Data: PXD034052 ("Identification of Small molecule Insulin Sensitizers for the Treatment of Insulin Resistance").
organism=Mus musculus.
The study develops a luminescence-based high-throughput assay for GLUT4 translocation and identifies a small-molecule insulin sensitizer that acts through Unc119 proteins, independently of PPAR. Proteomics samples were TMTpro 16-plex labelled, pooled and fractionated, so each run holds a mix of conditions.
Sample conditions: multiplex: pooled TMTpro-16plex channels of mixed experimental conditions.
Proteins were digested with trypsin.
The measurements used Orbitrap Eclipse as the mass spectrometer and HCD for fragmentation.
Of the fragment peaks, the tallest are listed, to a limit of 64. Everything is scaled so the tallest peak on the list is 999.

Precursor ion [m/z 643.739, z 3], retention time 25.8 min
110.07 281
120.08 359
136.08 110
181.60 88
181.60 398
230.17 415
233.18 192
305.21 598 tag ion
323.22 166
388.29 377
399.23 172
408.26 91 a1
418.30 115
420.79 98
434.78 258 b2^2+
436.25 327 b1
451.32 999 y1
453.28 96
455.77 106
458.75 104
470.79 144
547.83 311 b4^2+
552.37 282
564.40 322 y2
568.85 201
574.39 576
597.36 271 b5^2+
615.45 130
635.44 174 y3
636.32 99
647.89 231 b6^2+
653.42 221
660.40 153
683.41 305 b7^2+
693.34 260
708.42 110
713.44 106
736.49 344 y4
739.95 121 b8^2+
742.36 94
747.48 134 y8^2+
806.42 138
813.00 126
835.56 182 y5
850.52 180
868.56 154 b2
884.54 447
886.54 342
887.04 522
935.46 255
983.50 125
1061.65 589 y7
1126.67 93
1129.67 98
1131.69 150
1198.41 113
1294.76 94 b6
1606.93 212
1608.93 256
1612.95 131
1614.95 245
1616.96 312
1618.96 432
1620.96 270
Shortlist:
- [+304.2071]-MK[+304.2071]PEVTALK[+304.2071] | 0.99
Intensity explained: 36%
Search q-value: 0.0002
Protein's organism: Mus musculus
Neutral mass: 1928.195 Da
Order not shown by the fragments: P3-E4